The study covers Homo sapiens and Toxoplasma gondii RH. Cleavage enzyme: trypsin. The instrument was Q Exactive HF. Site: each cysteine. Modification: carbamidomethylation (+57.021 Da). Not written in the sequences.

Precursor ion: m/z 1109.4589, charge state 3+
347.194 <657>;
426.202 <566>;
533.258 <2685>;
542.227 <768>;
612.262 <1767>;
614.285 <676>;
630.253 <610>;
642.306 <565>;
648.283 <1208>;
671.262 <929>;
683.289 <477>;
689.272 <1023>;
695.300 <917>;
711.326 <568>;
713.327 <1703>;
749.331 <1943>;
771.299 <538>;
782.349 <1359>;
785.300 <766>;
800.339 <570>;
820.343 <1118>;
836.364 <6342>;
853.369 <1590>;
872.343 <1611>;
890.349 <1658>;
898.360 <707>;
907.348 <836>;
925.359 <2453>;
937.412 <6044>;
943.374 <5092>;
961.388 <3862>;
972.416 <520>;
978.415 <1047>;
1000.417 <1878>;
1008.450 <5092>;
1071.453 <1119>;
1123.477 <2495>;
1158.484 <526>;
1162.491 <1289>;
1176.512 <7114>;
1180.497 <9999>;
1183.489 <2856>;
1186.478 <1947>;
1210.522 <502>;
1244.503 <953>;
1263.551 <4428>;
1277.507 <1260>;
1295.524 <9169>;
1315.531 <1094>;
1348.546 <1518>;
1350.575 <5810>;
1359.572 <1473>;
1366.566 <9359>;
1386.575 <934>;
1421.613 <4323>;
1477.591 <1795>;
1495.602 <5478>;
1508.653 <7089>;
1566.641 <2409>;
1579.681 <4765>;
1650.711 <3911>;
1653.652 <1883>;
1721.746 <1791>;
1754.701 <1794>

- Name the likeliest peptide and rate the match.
  TASGGDAENSAPEGAAGETSAEADGDATSTDGEAEK (confidence 99%)

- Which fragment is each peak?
  - y3, 347.194
- int. PEGAA, 426.202
- y5, 533.258
- y6, 648.283
- b8-18, 671.262
- b8, 689.272
- y7, 749.331
- b9-18, 785.300
- y8, 836.364
- b10-18, 872.343
- b10, 890.349
- y9, 937.412
- b11-18, 943.374
- b11, 961.388
- y10, 1008.450
- y11, 1123.477
- y12-18, 1162.491
- y12, 1180.497
- y25(2+), 1183.489
- b14, 1244.503
- y13-18, 1277.507
- y13, 1295.524
- b15, 1315.531
- y14-18, 1348.546
- y14, 1366.566
- b16, 1386.575
- y15-18, 1477.591
- y15, 1495.602
- y16, 1566.641

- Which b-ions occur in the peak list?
  b8, b10, b11, b14, b15 and b16.

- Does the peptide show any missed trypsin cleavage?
  No.

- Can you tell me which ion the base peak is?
  You are looking at y12 at m/z 1180.497, which corresponds to the last 12 residues (GDATSTDGEAEK), charge 1+.

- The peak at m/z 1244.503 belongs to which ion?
  You are looking at b14 at m/z 1244.503, which corresponds to the first 14 residues (TASGGDAENSAPEG), charge 1+.